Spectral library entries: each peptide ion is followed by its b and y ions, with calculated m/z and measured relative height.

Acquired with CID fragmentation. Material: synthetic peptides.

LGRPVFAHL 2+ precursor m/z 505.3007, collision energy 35
<peaks>
moz=269.161 abundance=110 ion=y2
moz=327.214 abundance=50 ion=b3
moz=340.198 abundance=30 ion=y3
moz=371.224 abundance=30 ion=b7^2+
moz=420.248 abundance=20 ion=y7^2+
moz=439.753 abundance=999 ion=b8^2+
moz=448.759 abundance=579 ion=y8^2+
moz=487.266 abundance=170 ion=y4
moz=523.335 abundance=40 ion=b5
moz=670.404 abundance=70 ion=b6
moz=683.388 abundance=60 ion=y6
moz=741.441 abundance=420 ion=b7
moz=878.500 abundance=90 ion=b8
moz=896.510 abundance=10 ion=y8
</peaks>

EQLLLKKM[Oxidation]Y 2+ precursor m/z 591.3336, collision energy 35
<peaks>
moz=182.081 abundance=210 ion=y1
moz=258.108 abundance=105 ion=b2
moz=293.157 abundance=158 ion=y4^2+
moz=329.117 abundance=105 ion=y2
moz=363.231 abundance=158 ion=b6^2+
moz=371.193 abundance=158 ion=b3
moz=406.241 abundance=53 ion=y6^2+
moz=457.212 abundance=263 ion=y3
moz=462.783 abundance=210 ion=y7^2+
moz=484.277 abundance=105 ion=b4
moz=500.797 abundance=999 ion=b8^2+
moz=526.812 abundance=263 ion=y8^2+
moz=585.307 abundance=210 ion=y4
moz=698.391 abundance=368 ion=y5
moz=811.475 abundance=315 ion=y6
moz=853.551 abundance=210 ion=b7
moz=924.559 abundance=263 ion=y7
moz=1000.586 abundance=315 ion=b8
</peaks>

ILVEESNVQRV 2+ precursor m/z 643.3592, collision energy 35
<peaks>
moz=227.175 abundance=190 ion=b2
moz=274.187 abundance=230 ion=y2
moz=326.244 abundance=90 ion=b3
moz=402.246 abundance=320 ion=y3
moz=455.286 abundance=80 ion=b4
moz=501.314 abundance=150 ion=y4
moz=530.275 abundance=280 ion=y9^2+
moz=584.329 abundance=999 ion=b5
moz=586.817 abundance=40 ion=y10^2+
moz=615.357 abundance=130 ion=y5
moz=671.361 abundance=30 ion=b6
moz=702.389 abundance=330 ion=y6
moz=785.404 abundance=60 ion=b7
moz=831.432 abundance=280 ion=y7
moz=884.472 abundance=190 ion=b8
moz=960.474 abundance=360 ion=y8
moz=1012.531 abundance=160 ion=b9
moz=1059.543 abundance=400 ion=y9
moz=1172.627 abundance=10 ion=y10
</peaks>

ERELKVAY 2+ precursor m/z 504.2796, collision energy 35
<peaks>
moz=182.081 abundance=372 ion=y1
moz=253.118 abundance=441 ion=y2
moz=286.151 abundance=46 ion=b2
moz=328.690 abundance=23 ion=b5^2+
moz=352.187 abundance=46 ion=y3
moz=378.224 abundance=325 ion=b6^2+
moz=413.743 abundance=999 ion=b7^2+
moz=415.194 abundance=93 ion=b3
moz=439.758 abundance=697 ion=y7^2+
moz=480.282 abundance=70 ion=y4
moz=528.278 abundance=209 ion=b4
moz=593.366 abundance=46 ion=y5
moz=656.373 abundance=604 ion=b5
moz=722.408 abundance=23 ion=y6
moz=755.441 abundance=488 ion=b6
moz=826.478 abundance=116 ion=b7
</peaks>

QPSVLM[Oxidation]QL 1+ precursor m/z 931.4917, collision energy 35
<peaks>
moz=407.196 abundance=999 ion=y3
moz=412.219 abundance=50 ion=b4
moz=520.280 abundance=699 ion=y4
moz=525.303 abundance=100 ion=b5
moz=619.348 abundance=225 ion=y5
moz=672.339 abundance=549 ion=b6
moz=706.380 abundance=524 ion=y6
moz=800.397 abundance=450 ion=b7
moz=803.433 abundance=150 ion=y7
</peaks>

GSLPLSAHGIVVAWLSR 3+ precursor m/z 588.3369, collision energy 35
<peaks>
moz=175.119 abundance=10 ion=y1
moz=258.145 abundance=20 ion=b3
moz=262.151 abundance=80 ion=y2
moz=281.161 abundance=10 ion=y4^2+
moz=316.679 abundance=20 ion=y5^2+
moz=366.214 abundance=30 ion=y6^2+
moz=375.235 abundance=80 ion=y3
moz=415.748 abundance=50 ion=y7^2+
moz=467.261 abundance=40 ion=b10^2+
moz=468.282 abundance=50 ion=b5
moz=516.795 abundance=130 ion=b11^2+
moz=555.314 abundance=20 ion=b6
moz=561.314 abundance=310 ion=y4
moz=566.330 abundance=240 ion=b12^2+
moz=569.330 abundance=30 ion=y10^2+
moz=601.848 abundance=160 ion=b13^2+
moz=604.849 abundance=20 ion=y11^2+
moz=632.352 abundance=140 ion=y5
moz=648.365 abundance=40 ion=y12^2+
moz=694.888 abundance=100 ion=b14^2+
moz=704.907 abundance=20 ion=y13^2+
moz=731.420 abundance=90 ion=y6
moz=751.430 abundance=240 ion=b15^2+
moz=753.433 abundance=999 ion=y14^2+
moz=794.946 abundance=100 ion=b16^2+
moz=809.975 abundance=50 ion=y15^2+
moz=830.488 abundance=50 ion=y7
moz=933.515 abundance=40 ion=b10
moz=1032.584 abundance=30 ion=b11
</peaks>